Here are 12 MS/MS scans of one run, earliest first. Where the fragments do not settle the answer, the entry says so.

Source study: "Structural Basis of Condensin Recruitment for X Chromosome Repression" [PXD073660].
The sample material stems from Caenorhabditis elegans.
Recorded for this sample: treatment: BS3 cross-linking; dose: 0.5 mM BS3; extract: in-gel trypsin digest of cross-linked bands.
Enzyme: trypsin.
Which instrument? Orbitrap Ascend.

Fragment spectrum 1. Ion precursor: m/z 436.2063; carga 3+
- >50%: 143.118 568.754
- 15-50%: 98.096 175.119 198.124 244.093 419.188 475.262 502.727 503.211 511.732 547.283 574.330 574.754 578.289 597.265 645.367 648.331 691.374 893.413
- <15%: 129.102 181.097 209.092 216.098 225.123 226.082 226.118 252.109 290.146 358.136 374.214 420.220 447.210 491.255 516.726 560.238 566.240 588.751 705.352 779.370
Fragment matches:
| m/z | ion |
|---|---|
| 175.12 | y1 +R |
| 290.15 | y2 +D |
| 419.19 | y3 +E |
| 547.28 | y4 +K |
| 648.33 | y5 +T |
| 779.37 | y6 +M |
| 893.41 | y7 +N |
| 447.21 | y7^2 |
| 511.73 | y8^2 +E |
| 568.75 | y9^2 +N |
| 502.73 | y8-H2O^2 |
| 560.24 | y9-NH3^2 |
| 143.12 | a1 |
| 216.10 | int. NE-CO |
| 226.08 | int. NE-H2O |
| 244.09 | int. NE |
| 358.14 | int. NEN |
Peptide matches:
1. (cam)-INENMTKEDR: 70%
2. something unlisted: 30%

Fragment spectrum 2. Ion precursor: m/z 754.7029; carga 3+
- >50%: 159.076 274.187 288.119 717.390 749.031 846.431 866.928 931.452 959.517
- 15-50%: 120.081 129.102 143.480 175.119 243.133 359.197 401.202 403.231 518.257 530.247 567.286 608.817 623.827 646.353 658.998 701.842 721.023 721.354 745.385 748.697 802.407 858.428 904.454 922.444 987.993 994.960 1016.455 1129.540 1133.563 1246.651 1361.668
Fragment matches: none
Peptide matches: unidentified

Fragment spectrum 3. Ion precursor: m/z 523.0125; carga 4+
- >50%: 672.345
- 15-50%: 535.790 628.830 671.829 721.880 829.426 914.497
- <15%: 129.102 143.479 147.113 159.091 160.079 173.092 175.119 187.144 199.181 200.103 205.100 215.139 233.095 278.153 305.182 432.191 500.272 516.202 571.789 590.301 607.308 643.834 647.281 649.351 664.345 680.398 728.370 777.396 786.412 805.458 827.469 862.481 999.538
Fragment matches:
| m/z | ion |
|---|---|
| 175.12 | y1 +R |
| 805.46 | y6 |
| 999.54 | y7 +H(cam) |
| 500.27 | y7^2 |
| 535.79 | y8^2 +A |
| 628.83 | y9^2 +W |
| 672.35 | y10^2 +S |
| 721.88 | y11^2 +V |
| 829.43 | y13^2 +SQ |
| 233.10 | b2 +MT |
| 432.19 | b4 +AQ |
| 647.28 | b6 +SQ |
| 777.40 | y12-NH3^2 |
| 205.10 | a2 |
| 173.09 | int. TA |
| 200.10 | int. AQ |
| 159.09 | imm W |
Peptide matches:
1. MTAQSQVSWAH(cam)PEYIKR: 60%
2. MTAQSQVSWAHPEYIK(cam)R: 10%
3. something unlisted: 30%
Positional isomers that this scan does not fully resolve.

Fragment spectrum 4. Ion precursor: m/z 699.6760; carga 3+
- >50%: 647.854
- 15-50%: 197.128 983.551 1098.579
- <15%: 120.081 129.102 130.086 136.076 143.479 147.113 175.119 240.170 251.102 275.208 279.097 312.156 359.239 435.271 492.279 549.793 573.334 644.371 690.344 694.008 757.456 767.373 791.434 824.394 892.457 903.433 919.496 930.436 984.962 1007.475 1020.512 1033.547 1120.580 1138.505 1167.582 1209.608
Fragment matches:
| m/z | ion |
|---|---|
| 147.11 | y1 +K |
| 275.21 | y2 +K |
| 892.46 | y7 |
| 1020.51 | y8 +Q |
| 1167.58 | y9 +F |
| 903.43 | y14^2 |
| 984.96 | y15^2 +Y |
| 767.37 | b6 |
| 930.44 | b7 +Y |
| 129.10 | y1-H2O |
| 130.09 | y1-NH3 |
| 120.08 | imm F |
| 136.08 | imm Y |
Peptide matches:
1. KYEAFQYFQTC(cam)E(cam)AVKK: 65%
2. KYEAFQYFQTC(cam)EAVK(cam)K: 5%
3. something unlisted: 30%
Positional isomers that this scan does not fully resolve.

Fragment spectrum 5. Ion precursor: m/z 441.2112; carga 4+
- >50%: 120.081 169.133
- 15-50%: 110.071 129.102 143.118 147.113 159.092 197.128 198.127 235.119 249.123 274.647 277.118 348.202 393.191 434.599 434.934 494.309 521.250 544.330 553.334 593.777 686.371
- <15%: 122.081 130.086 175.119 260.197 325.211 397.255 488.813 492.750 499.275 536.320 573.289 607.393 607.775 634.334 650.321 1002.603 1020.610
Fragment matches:
| m/z | ion |
|---|---|
| 147.11 | y1 +K |
| 536.32 | y4 +FNK |
| 492.75 | y8^2 |
| 593.78 | y10^2 +SD |
| 650.32 | y11^2 +L |
| 277.12 | b2 +FE |
| 129.10 | y1-H2O |
| 130.09 | y1-NH3 |
| 249.12 | a2 |
| 110.07 | imm H |
| 120.08 | imm F |
| 159.09 | imm W |
Peptide matches:
1. FEWLSDE(-h2o)EAHFNKK: 15%
2. FEWLSDEE(-h2o)AHFNKK: 15%
3. something unlisted: 70%
Positional isomers that this scan does not fully resolve.

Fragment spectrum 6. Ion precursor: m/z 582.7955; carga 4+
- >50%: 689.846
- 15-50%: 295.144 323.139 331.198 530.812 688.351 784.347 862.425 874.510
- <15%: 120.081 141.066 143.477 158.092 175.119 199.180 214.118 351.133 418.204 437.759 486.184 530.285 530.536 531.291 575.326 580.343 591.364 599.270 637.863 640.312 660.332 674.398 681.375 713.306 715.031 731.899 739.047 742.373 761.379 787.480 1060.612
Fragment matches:
| m/z | ion |
|---|---|
| 175.12 | y1 +R |
| 575.33 | y4 +K(cam)NT |
| 674.40 | y5 +V |
| 787.48 | y6 +L |
| 874.51 | y7 +S |
| 437.76 | y7^2 |
| 1060.61 | y9 +SV |
| 530.81 | y9^2 |
| 580.34 | y10^2 +V |
| 637.86 | y11^2 +D |
| 681.38 | y12^2 +S |
| 731.90 | y13^2 +T |
| 715.03 | y18^3 |
| 158.09 | a2 |
| 120.08 | imm F |
Peptide matches:
1. NADDRFFTSDVSVSLVK(cam)NTR: 70%
2. something unlisted: 30%

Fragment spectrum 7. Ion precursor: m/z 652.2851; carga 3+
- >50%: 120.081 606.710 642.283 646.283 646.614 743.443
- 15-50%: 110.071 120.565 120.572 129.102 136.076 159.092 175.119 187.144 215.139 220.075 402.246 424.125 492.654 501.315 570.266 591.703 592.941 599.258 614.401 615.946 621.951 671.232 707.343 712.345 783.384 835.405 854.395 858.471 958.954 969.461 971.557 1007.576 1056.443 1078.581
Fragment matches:
| m/z | ion |
|---|---|
| 175.12 | y1 +R |
| 402.25 | y3 +VQ |
| 501.32 | y4 +V |
| 614.40 | y5 +I |
| 743.44 | y6 +E |
| 858.47 | y7 +D |
| 971.56 | y8 +L |
| 854.40 | y14^2 |
| 492.65 | b8^2 |
| 606.71 | b10^2 +LD |
| 671.23 | b11^2 +E |
| 220.08 | a2 |
| 646.28 | prec-H2O^3 |
| 646.61 | prec-NH3^3 |
| 110.07 | imm H |
| 120.08 | imm F |
Peptide matches:
1. C(cam)SPFGMEHLDEIVVQR + a calcium ion in place of two protons (+37.947 Da) (site open): 90%

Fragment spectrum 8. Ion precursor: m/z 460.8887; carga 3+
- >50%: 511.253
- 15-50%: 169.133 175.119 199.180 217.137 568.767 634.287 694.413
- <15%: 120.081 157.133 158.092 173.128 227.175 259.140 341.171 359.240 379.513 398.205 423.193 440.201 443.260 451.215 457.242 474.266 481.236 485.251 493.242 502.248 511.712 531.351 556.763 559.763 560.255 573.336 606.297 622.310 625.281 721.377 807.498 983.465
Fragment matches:
| m/z | ion |
|---|---|
| 175.12 | y1 +R |
| 359.24 | y3 +AL |
| 474.27 | y4 +D |
| 573.34 | y5 +V |
| 511.25 | y9^2 |
| 341.17 | y9^3 |
| 568.77 | y10^2 +D |
| 379.51 | y10^3 |
| 634.29 | y11^2 +M |
| 423.19 | y11^3 |
| 158.09 | y1-NH3 |
| 457.24 | y4-NH3 |
| 502.25 | y9-H2O^2 |
| 559.76 | y10-H2O^2 |
| 560.26 | y10-NH3^2 |
| 625.28 | y11-H2O^2 |
| 217.14 | a2 |
Peptide matches:
1. LMDPELAVDALR + a calcium ion in place of two protons (+37.947 Da) (site open): 90%

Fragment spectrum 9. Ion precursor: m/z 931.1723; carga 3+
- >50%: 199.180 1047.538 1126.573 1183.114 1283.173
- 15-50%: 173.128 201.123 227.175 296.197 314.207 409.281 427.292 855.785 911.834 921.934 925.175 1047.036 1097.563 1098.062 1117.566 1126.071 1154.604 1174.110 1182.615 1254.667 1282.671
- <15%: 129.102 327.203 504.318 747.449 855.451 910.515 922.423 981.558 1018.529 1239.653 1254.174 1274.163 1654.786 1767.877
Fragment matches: none
Peptide matches: unassigned

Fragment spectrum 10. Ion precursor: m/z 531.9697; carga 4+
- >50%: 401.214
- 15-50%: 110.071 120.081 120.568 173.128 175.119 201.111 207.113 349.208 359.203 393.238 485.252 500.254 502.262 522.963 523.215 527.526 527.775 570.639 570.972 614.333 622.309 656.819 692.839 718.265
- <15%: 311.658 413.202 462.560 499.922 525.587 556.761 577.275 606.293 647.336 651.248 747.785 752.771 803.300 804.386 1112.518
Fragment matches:
| m/z | ion |
|---|---|
| 175.12 | y1 +R |
| 401.21 | y3 +PE |
| 201.11 | y3^2 |
| 502.26 | y4 +T |
| 804.39 | y7 +NST |
| 718.27 | b11^2 |
| 752.77 | b12-H2O^2 |
| 803.30 | b13-H2O^2 |
| 207.11 | a2 |
| 110.07 | imm H |
| 120.08 | imm F |
Peptide matches:
1. SFHNFFDMWANSTTPER, carrying a calcium ion in place of two protons (+37.947 Da) at an undetermined site: 40%
2. something unlisted: 60%

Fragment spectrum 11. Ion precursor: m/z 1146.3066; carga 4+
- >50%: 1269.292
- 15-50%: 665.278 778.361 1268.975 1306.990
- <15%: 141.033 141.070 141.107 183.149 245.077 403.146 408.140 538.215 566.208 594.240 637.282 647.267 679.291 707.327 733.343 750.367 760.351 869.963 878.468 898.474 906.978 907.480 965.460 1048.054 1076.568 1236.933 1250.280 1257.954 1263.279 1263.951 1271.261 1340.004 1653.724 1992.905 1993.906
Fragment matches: none
Peptide matches: unidentified

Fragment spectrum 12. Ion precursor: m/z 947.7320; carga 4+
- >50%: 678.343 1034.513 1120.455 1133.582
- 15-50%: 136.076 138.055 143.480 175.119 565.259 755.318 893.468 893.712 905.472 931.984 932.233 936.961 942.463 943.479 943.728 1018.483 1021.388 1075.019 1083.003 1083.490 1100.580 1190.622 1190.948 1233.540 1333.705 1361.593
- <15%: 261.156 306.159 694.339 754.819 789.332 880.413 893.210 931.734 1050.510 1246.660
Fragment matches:
| m/z | ion |
|---|---|
| 261.16 | y2 +NK |
| 942.46 | y8 |
| 1190.62 | y32^3 |
| 893.21 | y32^4 |
| 880.41 | b16^2 |
| 936.96 | b17^2 +I |
| 1018.48 | b18^2 +Y |
| 1075.02 | b19^2 +L |
| 931.73 | prec-CH4SO^4 |
| 943.48 | prec-NH3^4 |
| 136.08 | imm Y |
| 893.47 | y32^4+i |
| 893.71 | y32^4+2i |
| 931.98 | prec-CH4SO^4+i |
| 932.23 | prec-CH4SO^4+2i |
| 943.73 | prec-NH3^4+i |
| 1190.95 | y32^3+i |
Peptide matches:
1. AM(ox)N(deam)GVTEKDRPSVEEVIYLLAATELVHVDSDKNK: 50%
2. something unlisted: 50%